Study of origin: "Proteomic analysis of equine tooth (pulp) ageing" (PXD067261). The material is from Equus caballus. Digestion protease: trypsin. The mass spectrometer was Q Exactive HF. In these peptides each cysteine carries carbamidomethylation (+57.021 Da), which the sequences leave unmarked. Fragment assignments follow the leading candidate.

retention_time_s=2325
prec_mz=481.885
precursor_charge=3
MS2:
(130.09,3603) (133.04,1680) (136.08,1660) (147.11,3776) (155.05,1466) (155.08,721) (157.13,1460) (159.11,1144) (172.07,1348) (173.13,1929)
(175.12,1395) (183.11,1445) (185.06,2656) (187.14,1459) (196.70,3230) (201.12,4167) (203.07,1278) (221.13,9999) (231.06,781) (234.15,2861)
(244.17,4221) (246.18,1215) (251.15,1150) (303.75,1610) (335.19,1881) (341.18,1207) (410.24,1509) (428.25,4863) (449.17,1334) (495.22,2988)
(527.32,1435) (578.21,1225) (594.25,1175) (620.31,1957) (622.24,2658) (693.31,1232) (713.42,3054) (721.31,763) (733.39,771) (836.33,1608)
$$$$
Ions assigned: 147.11 [y1+], 234.15 [y2+], 335.19 [y3+], 495.22 [y4+], 172.07 [b2+], 622.24 [b6+], 721.31 [b7+], 836.33 [b8+], 130.09 [y1-NH3+], 155.05 [b2-NH3+], 594.25 [a6+], 693.31 [a7+], 133.04 [immonium C(cam)]
First choice: GNPTVEVDLCTSK with an aluminium ion in place of three protons (+23.958 Da) (unlocalised) (prob. 90%)
Source protein: phosphopyruvate hydratase (ENO1, A0A3Q2IEM4)
Protein positions: 139-151